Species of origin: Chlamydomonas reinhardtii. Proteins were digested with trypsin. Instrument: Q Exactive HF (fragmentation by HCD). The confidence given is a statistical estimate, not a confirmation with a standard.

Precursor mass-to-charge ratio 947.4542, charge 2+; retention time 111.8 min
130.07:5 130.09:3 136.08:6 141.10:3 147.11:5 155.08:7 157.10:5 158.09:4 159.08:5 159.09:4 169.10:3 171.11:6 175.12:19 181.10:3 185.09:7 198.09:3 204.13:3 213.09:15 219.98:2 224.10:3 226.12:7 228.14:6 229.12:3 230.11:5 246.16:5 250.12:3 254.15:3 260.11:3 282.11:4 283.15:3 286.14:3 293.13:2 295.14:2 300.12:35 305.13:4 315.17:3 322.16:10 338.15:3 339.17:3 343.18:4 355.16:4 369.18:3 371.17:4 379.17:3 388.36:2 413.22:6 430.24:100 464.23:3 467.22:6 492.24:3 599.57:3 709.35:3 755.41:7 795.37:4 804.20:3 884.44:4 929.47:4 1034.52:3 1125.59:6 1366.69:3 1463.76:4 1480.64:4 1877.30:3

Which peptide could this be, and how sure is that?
{"SPDMPGPSGAIEPLDPGTR": "99%"}

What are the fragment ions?
int PG (155.08); a2 (157.10); y1-NH3 (158.09); int GT (159.08); y1 (175.12); b2 (185.09); int PD (213.09); b3-H2O (282.11); b3 (300.12); int PGPS (339.17); y4-NH3 (413.22); y4 (430.24); int PGPSGA (467.22); y7 (755.41); y8 (884.44); y11 (1125.59); y14 (1366.69); y15 (1463.76)

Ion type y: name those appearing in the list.
y1, y4, y7, y8, y11, y14 and y15.

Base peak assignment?
m/z 430.24 is y4: the last 4 residues (PGTR), charge 1+.

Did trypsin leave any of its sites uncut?
Zero.